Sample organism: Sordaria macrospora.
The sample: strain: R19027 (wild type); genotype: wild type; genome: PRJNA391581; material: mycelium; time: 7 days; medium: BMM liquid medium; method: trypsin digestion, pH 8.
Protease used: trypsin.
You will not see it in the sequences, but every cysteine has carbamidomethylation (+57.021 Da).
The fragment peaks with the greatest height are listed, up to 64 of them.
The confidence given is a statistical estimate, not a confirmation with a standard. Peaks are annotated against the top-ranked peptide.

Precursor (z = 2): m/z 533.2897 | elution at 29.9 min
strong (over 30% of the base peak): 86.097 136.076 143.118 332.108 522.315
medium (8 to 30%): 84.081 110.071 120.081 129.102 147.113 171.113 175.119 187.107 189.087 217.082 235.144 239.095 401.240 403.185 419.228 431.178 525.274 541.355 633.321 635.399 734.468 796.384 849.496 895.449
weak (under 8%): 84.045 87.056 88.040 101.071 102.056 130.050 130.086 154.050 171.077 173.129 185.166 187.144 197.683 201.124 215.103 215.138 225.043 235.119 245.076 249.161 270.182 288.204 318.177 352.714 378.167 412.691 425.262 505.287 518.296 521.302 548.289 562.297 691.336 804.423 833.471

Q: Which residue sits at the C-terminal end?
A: Arginine, symbol R.

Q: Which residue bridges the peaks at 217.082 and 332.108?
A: Difference 115.026, in line with aspartate (D) (residue mass 115.027).

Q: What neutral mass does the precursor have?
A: By the relation M = (m/z − 1.00728) × 2, M is 1064.565 Da.

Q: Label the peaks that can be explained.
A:
m/z 84.045: imm(E-H2O)
m/z 86.097: imm(L/I)
m/z 88.040: imm(D)
m/z 102.056: imm(E)
m/z 110.071: imm(H)
m/z 175.119: y1
m/z 187.107: int DV-CO
m/z 189.087: a2
m/z 215.103: int DV
m/z 217.082: b2
m/z 235.119: int PH
m/z 245.076: int ED
m/z 288.204: y2
m/z 332.108: b3
m/z 403.185: a4
m/z 425.262: y3
m/z 431.178: b4
m/z 505.287: y4-NH3
m/z 522.315: y4
m/z 635.399: y5
m/z 734.468: y6
m/z 849.496: y7

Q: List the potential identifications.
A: SEDVIPHLR [0.99]
Likely interfering peptide: GIVYDVTGNK/2 at m/z 533.28, with y1 147.113, b2 171.113, b3 270.182, y3 318.177, y4 419.228, y5 518.296, y6 633.321, y7 796.384, y8 895.449